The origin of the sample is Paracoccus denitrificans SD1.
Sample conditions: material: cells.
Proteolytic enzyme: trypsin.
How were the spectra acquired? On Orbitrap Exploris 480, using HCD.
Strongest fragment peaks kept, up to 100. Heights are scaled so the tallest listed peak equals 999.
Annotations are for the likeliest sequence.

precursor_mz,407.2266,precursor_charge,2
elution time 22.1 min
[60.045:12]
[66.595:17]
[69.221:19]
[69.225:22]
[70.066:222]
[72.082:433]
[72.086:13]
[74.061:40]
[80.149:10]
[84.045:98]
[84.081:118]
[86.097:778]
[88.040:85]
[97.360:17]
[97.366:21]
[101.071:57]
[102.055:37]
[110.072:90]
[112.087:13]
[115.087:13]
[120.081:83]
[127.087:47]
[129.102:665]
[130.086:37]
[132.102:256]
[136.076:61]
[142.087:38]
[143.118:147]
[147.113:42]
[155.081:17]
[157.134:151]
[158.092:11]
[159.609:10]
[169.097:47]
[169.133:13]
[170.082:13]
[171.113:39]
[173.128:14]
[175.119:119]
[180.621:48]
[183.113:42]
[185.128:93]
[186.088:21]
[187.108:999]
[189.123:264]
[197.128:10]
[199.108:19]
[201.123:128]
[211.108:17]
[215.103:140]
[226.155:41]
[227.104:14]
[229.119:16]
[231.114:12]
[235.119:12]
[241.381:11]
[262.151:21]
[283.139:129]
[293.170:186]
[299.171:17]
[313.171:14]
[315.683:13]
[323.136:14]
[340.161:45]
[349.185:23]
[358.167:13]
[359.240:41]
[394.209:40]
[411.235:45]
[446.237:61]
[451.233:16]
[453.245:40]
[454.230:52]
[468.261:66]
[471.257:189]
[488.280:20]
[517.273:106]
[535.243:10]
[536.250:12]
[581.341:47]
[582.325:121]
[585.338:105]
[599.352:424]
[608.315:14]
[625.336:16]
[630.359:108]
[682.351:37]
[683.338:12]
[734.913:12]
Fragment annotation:
- 132.102: y1
- 189.123: y2
- 471.257: y5
- 599.352: y6
- 215.103: b2
- 625.336: b6
- 313.171: b6 2+
- 682.351: b7
- 171.113: y2-H2O
- 299.171: y3-H2O
- 454.230: y5-NH3
- 582.325: y6-NH3
- 88.040: a1
- 187.108: a2
- 127.087: int. PG-CO
- 155.081: int. PG
- 158.092: int. GQ-CO
- 186.088: int. GQ
- 226.155: int. KP
- 283.139: int. PGQ
- 340.161: int. PGQG
- 411.235: int. KPGQ
- 70.066: immonium P
- 72.082: immonium V
- 84.045: immonium Q-NH3
- 84.081: immonium K-NH3
- 86.097: immonium L/I
- 101.071: immonium Q
Peptide call: DVKPGQGL (probable)
Modified residues: none; Calculated mass: 812.4392 Da; Precursor error: -0.7 ppm; Share of listed intensity explained: 60%; Backbone bonds with an ion: 4 of 7; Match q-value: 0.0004; Precursor neutral mass: 812.439 Da; Order not fixed by the main ion series: D1-V2, P4-Q6